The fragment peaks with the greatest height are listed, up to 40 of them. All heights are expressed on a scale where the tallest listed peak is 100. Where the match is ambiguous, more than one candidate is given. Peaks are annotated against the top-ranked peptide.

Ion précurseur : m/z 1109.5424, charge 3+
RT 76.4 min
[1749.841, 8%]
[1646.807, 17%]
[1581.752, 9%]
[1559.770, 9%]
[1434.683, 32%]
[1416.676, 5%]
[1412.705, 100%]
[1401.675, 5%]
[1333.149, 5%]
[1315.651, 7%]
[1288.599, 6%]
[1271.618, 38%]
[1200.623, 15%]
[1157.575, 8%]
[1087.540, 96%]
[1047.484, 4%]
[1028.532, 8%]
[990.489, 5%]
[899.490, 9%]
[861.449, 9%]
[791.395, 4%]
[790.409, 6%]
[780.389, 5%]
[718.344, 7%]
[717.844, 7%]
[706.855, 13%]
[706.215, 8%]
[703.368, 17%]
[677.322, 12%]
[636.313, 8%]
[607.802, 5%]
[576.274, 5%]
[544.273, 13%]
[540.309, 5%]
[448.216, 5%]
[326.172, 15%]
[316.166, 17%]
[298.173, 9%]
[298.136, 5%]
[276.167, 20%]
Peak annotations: y2 276.167, y4 448.216, y5 576.274, y6 677.322, y7 790.409, y8 861.449, y9 990.489, y10 1087.540, y10^2 544.273, y11 1200.623, y12 1315.651, y13 1412.705, y13^2 706.855, y14 1559.770, y14^2 780.389, y15 1646.807, b6 703.368, b8 899.490, b9 1028.532, b10 1157.575, b12 1271.618, b13 1434.683, b14 1581.752, b13-H2O 1416.676, b16-H2O 1749.841, PEA internal 298.136, PVT internal 298.173, EPV internal 326.172, PVTLE internal 540.309
Possible peptides:
* YPVTLEPVEEGGYFVSFPDIPEALTQGDTR - 0.95
Molecular formula: C152H224N34O50 | Precursor mass error: +0.7 ppm | Matched intensity: 87% | Bond coverage: 20 of 29 | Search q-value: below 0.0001 | Measured neutral mass: 3325.605 Da

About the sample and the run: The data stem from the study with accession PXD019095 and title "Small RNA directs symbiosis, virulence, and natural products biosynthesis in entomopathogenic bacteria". Sample organism: Photorhabdus laumondii. Proteins were subjected to digestion with trypsin. MS used: Q Exactive.